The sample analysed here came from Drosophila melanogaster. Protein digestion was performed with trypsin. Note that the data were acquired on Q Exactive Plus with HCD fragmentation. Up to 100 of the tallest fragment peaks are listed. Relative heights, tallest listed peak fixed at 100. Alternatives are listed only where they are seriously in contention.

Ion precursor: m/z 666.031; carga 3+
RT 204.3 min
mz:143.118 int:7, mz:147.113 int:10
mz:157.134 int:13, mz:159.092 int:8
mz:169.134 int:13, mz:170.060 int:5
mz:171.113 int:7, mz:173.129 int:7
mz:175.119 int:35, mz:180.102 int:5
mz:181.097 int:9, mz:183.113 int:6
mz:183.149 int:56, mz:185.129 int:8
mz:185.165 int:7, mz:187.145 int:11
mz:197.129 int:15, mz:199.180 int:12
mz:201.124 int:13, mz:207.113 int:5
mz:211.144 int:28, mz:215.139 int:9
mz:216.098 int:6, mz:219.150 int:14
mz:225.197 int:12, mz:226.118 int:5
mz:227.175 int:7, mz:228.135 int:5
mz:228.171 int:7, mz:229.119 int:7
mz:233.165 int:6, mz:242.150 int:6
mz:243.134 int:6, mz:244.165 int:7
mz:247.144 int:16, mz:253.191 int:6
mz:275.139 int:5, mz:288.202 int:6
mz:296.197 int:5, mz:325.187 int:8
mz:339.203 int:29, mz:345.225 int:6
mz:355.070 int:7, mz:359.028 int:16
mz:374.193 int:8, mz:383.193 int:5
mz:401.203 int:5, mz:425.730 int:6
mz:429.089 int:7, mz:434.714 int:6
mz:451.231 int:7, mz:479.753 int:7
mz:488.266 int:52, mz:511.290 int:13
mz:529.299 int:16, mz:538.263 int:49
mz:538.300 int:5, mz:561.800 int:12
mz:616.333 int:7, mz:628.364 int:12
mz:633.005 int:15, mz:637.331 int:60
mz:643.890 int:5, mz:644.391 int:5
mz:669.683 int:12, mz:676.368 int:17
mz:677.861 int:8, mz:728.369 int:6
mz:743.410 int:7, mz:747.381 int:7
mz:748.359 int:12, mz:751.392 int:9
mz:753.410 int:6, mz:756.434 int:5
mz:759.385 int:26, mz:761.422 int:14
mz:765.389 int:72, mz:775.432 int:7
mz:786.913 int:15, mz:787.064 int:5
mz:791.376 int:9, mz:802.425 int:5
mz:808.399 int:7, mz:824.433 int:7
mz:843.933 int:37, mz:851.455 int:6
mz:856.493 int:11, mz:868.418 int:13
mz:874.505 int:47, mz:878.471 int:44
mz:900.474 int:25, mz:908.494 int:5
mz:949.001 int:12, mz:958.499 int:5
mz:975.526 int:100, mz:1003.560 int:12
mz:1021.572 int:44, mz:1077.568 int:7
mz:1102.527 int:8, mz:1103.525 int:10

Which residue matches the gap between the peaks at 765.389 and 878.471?
Difference 113.082, in line with leucine or isoleucine (L/I) (residue mass 113.084).

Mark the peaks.
175.119 [y1]; 451.231 [y3]; 226.118 [y3^2+]; 538.263 [y4]; 637.331 [y5]; 765.389 [y6]; 878.471 [y7]; 975.526 [y8]; 488.266 [y8^2+]; 561.800 [y9^2+]; 247.144 [b2]; 761.422 [b7]; 874.505 [b8]; 1021.572 [b9]; 511.290 [b9^2+]; 747.381 [y6-18]; 748.359 [y6-17]; 374.193 [y6-18^2+]; 958.499 [y8-17]; 479.753 [y8-17^2+]; 743.410 [b7-18]; 856.493 [b8-18]; 1003.560 [b9-18]; 219.150 [a2]; 183.149 [internal PL-28]; 187.145 [internal TL-28]; 197.129 [internal TL-18]; 211.144 [internal PL]; 215.139 [internal TL]; 228.135 [internal QV]; 228.171 [internal VK]; 242.150 [internal LQ]; 339.203 [internal PLQ]; 401.203 [internal DATL]

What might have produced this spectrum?
FVVKDATLFPLQVSFER (90%)

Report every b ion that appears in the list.
b2, b7, b8 and b9.